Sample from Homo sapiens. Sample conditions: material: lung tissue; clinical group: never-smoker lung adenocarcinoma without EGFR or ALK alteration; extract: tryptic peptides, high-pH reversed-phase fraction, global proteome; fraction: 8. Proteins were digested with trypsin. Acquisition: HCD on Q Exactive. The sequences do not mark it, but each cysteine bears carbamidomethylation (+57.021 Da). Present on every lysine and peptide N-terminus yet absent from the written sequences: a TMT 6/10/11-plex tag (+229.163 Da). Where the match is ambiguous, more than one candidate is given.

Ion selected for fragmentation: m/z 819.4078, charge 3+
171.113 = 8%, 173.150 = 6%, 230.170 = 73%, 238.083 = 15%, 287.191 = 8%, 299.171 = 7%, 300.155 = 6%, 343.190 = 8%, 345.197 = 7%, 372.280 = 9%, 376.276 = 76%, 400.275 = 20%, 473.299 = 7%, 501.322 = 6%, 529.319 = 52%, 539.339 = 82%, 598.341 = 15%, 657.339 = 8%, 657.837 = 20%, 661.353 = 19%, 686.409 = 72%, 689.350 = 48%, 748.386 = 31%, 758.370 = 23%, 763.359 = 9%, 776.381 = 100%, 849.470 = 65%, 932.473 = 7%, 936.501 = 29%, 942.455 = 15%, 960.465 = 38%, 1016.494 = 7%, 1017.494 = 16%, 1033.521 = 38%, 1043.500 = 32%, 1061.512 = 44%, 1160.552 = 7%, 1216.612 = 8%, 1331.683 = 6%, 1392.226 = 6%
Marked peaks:
230.17 cleaved tag
287.19 b1+
300.16 int TPT
372.28 a2+
376.28 y1+
400.28 b2+
501.32 a3+
529.32 b3+
539.34 y2+
661.35 a4+
686.41 y3+
689.35 b4+
748.39 a5+
758.37 b5-H2O+
776.38 b5+
849.47 y4+
932.47 a7+
936.50 y5+
942.46 b7-H2O+
960.47 b7+
1033.52 y6-NH3+
1043.50 b8-H2O+
1061.51 b8+
1331.68 y9-CH4SO+
Proposed sequence: GLECSPSTPTM[+15.9949]NSYFYK
Probability correct: 75%
Close rivals: GLECSPSTP[+15.9949]TMNSYFYK [15%]
Same sequence; the site is what is uncertain.